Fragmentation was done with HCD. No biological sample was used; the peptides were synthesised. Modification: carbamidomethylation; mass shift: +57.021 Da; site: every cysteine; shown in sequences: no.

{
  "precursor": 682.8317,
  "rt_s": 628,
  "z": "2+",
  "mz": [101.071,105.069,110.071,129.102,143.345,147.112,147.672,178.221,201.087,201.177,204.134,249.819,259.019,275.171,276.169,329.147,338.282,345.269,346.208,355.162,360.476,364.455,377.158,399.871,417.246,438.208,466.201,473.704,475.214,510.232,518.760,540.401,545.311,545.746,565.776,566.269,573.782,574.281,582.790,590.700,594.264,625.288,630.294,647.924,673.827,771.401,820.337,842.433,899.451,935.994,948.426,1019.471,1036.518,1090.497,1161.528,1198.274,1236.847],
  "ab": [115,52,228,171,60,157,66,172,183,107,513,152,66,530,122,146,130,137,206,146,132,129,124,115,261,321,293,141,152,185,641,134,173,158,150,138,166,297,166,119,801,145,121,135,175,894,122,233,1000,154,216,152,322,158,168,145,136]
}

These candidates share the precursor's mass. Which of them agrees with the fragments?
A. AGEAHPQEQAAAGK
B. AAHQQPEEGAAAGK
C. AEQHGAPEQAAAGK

C (AEQHGAPEQAAAGK). A count of matched b and y ions gives 17 for A, 11 for B and 22 for C.

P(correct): 99%
Ions assigned: 899.451 y10 | 771.401 y8 | 594.264 b6 | 518.760 y11²⁺ | 275.171 y3 | 204.134 y2 | 1036.518 y11 | 438.208 a4 | 574.281 y12-NH3²⁺ | 466.201 b4 | 417.246 y5 | 842.433 y9 | 110.071 imm(H) | 948.426 b9 | 346.208 y4 | 510.232 b10²⁺ | 201.087 b2 | 673.827 parent-H2O²⁺ | 545.311 y6 | 129.102 y1-H2O | 1161.528 b12 | 573.782 y12-H2O²⁺ | 582.790 y12²⁺ | 1090.497 b11 | 545.746 b11²⁺ | 147.112 y1 | 1019.471 b10 | 355.162 int(PEQ) | 329.147 b3 | 566.269 a6 | 101.071 imm(Q)